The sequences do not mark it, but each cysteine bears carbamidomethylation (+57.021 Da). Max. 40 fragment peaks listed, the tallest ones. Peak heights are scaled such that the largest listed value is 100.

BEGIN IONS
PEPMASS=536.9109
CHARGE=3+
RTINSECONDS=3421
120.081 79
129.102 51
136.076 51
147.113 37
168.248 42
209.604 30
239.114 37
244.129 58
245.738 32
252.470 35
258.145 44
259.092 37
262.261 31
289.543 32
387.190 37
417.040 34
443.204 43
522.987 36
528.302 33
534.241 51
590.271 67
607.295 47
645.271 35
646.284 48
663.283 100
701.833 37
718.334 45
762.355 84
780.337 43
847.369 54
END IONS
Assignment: THFGFQEVEEEEK - secure, 99%
Modified residues: none
Theoretical neutral mass: 1607.7104 Da
Cleavages seen: 8 of 12
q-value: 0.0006
Protein match: 2-methoxy-6-polyprenyl-1,4-benzoquinol methylase, mitochondrial (LOC113495588, A0A7E5VPU2)
Protein's organism: Trichoplusia ni
Order not fixed by the main ion series: T1-H2, F3-G4
Annotation:
663.283: y5
762.355: y6
120.081: imm(F)
590.271: b5
847.369: b7
534.241: y4
129.102: y1-H2O
718.334: b6
258.145: y2-H2O
443.204: b4
387.190: y3-H2O
239.114: b2
259.092: EE internal
147.113: y1
645.271: y5-H2O

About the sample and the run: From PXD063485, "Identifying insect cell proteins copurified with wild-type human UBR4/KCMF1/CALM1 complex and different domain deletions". Organism of origin: Trichoplusia ni. Sample details: strain: High Five cells; material: purified recombinant human UBR4/KCMF1/CALM1 complex with copurified insect proteins; extract: HisTrap affinity and size-exclusion purification. The protein sample was treated with trypsin for digestion. The mass spectrometer used was Orbitrap Exploris 480, with HCD as the fragmentation method.